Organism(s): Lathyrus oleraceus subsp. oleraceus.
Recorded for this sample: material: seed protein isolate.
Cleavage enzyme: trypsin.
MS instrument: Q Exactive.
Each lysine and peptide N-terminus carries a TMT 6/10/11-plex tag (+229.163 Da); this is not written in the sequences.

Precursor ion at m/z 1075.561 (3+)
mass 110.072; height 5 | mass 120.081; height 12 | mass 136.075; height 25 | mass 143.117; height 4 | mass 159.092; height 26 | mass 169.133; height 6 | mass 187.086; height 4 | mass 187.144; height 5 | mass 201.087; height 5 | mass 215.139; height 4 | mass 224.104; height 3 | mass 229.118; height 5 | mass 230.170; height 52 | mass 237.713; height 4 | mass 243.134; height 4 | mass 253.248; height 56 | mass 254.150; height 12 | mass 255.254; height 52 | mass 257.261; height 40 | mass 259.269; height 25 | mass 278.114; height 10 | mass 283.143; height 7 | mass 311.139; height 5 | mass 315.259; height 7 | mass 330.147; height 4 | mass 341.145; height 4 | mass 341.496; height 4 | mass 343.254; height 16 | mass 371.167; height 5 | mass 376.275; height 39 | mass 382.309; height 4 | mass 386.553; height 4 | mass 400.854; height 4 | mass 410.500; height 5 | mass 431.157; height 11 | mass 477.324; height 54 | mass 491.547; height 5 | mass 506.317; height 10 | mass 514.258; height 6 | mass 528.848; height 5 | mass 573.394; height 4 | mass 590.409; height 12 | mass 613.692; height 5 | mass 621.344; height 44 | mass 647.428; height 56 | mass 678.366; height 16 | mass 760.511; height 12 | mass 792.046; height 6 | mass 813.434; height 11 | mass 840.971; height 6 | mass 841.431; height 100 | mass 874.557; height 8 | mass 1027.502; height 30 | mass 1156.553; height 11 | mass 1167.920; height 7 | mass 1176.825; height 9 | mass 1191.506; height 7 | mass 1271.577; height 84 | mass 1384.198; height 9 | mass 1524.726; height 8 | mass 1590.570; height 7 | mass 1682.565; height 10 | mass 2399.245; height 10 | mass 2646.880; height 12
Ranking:
  LYDGYWEDIGTIEAFYNANLGITK (high, 99%)
Calculated monoisotopic mass: 3223.6483 Da | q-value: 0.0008 | Neutral mass: 3223.661 Da | Specificity: one end was not made by the enzyme
Peak assignments:
120.081: imm. F
136.075: imm. Y
159.092: imm. W
187.144: int TI-CO
201.087: int EA
215.139: int TI
229.118: int DI
230.170: tag ion
243.134: int IE
278.114: int YN
283.143: int FY-CO
311.139: int FY
315.259: a1
343.254: b1
376.275: y1
431.157: int WED
477.324: y2
506.317: b2
590.409: y3
621.344: b3
647.428: y4
678.366: b4
760.511: y5
813.434: a5
841.431: b5
874.557: y6
1027.502: b6
1156.553: b7
1271.577: b8
1524.726: b11-H2O